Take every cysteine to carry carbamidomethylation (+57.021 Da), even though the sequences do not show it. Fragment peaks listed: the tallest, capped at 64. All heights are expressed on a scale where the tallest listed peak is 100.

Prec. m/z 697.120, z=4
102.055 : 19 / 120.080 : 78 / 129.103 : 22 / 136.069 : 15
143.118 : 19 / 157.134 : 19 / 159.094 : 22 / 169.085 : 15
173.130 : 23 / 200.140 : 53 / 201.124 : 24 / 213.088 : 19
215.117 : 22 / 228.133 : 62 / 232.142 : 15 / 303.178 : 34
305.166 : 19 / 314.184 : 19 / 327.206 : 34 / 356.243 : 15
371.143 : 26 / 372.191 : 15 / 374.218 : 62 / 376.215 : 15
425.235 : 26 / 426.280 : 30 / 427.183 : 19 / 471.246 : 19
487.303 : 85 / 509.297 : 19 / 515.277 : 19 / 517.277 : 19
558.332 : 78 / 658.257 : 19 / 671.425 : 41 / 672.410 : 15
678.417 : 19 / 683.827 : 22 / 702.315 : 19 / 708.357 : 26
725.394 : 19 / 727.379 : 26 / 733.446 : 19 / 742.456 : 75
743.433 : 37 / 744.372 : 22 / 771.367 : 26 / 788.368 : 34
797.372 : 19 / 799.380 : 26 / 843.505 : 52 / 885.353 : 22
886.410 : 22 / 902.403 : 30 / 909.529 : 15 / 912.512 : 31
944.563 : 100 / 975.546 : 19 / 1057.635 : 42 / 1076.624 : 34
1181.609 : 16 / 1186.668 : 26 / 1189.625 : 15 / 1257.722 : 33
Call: NIVVTNTPDVSSDSVAELTTALALAAGR, high
Chemical formula: C118H201N33O44 | Intensity explained: 51% | Bonds covered: 15 of 27 | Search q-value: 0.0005 | Protein match: Glyoxylate reductase/hydroxypyruvate reductase (A0A1Z5L9F8) | Species: Ornithodoros moubata | Measured neutral mass: 2784.451 Da | Order not fixed by the main ion series: N1-I2, T5-V15, G27-R28
Identified fragments: 102.055 [E immonium], 173.130 [internal VT-CO], 200.140 [a2], 201.124 [internal VT], 213.088 [internal PD], 215.117 [y2-NH3], 228.133 [b2], 232.142 [y2], 303.178 [y3], 327.206 [b3], 374.218 [y4], 426.280 [b4], 487.303 [y5], 509.297 [b5-H2O], 558.332 [y6], 671.425 [y7], 725.394 [b7-NH3], 742.456 [y8], 843.505 [y9], 944.563 [y10], 1057.635 [y11], 1186.668 [y12], 1257.722 [y13]

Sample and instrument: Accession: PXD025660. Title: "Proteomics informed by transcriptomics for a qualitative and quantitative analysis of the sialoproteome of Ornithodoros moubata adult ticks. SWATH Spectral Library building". Species of origin: Ornithodoros moubata. The sample: material: saliva; time: adult, newly moulted, 4 months old; treatment: pilocarpine-stimulated salivation. For digestion, trypsin was used. Instrument = TripleTOF 6600.